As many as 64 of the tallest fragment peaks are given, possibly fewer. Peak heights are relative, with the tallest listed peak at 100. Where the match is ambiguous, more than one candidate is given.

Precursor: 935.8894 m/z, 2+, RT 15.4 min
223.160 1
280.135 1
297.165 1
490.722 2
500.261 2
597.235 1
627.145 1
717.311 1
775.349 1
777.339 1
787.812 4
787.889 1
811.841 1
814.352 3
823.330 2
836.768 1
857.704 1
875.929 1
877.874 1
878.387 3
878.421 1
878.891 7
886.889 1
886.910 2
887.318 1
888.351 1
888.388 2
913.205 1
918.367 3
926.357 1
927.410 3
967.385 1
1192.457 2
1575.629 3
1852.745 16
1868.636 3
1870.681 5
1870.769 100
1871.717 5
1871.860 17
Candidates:
- QPAPGGGGGGGPS[Phospho]PC[Carbamidomethyl]GPGGGGR, probability 90%
Modified residues: phosphorylation on S13 and carbamidomethylation on C15 | Monoisotopic mass: 1869.7578 Da | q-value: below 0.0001 | Source protein: 3'-5' RNA helicase YTHDC2 (YTHDC2, Q9H6S0) | Precursor neutral mass: 1869.764 Da
Fragment matches: 500.261 is y6; 717.311 is y8; 1192.457 is y13; 787.812 is y19++; 823.330 is y20++; 490.722 is y11-H3PO4++; 775.349 is b11-H2O; 1870.769 is parent

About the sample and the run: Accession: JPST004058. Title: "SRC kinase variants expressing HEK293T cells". Sample: Homo sapiens. Protease used: trypsin.